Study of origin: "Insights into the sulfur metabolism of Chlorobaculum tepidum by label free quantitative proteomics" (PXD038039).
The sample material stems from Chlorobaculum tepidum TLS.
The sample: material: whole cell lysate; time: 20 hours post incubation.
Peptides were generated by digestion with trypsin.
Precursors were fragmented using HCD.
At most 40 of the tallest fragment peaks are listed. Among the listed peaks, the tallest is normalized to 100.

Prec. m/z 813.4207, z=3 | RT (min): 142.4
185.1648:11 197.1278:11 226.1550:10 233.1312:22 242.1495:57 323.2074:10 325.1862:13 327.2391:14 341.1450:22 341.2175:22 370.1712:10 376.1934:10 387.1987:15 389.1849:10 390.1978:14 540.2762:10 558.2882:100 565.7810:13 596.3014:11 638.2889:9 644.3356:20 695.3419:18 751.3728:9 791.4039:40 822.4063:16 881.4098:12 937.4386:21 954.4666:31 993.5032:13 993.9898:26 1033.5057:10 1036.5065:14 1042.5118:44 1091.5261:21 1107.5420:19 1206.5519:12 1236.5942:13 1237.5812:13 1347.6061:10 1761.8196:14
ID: LGALPPKGQQLEDHYFGSIPDR
Probability: 90%
Mass error: +0.5 ppm | Share of listed intensity explained: 46% | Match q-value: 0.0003 | Protein match: Glutamine synthetase (glnA, Q8KCK4) | Species: Chlorobaculum tepidum | Precursor neutral mass: 2437.240 Da | Specificity: one end was not made by the enzyme | Stretches of unproven order: L1-A3, P6-K7, G8-E12, G17-I19, P20-R22
Peak annotations:
185.1648 11 n/a
197.1278 11 n/a
226.1550 10 int. PK
233.1312 22 n/a
242.1495 57 b3
323.2074 10 int. PPK
325.1862 13 n/a
327.2391 14 n/a
341.1450 22 n/a
341.2175 22 n/a
370.1712 10 y3-NH3
376.1934 10 n/a
387.1987 15 y3
389.1849 10 n/a
390.1978 14 n/a
540.2762 10 n/a
558.2882 100 n/a
565.7810 13 n/a
596.3014 11 n/a
638.2889 9 n/a
644.3356 20 y6
695.3419 18 n/a
751.3728 9 n/a
791.4039 40 y7
822.4063 16 n/a
881.4098 12 y15^2
937.4386 21 y8-NH3
954.4666 31 y8
993.5032 13 n/a
993.9898 26 y17^2
1033.5057 10 y18-H2O^2
1036.5065 14 n/a
1042.5118 44 y18^2
1091.5261 21 y9
1107.5420 19 n/a
1206.5519 12 y10
1236.5942 13 n/a
1237.5812 13 n/a
1347.6061 10 n/a
1761.8196 14 y15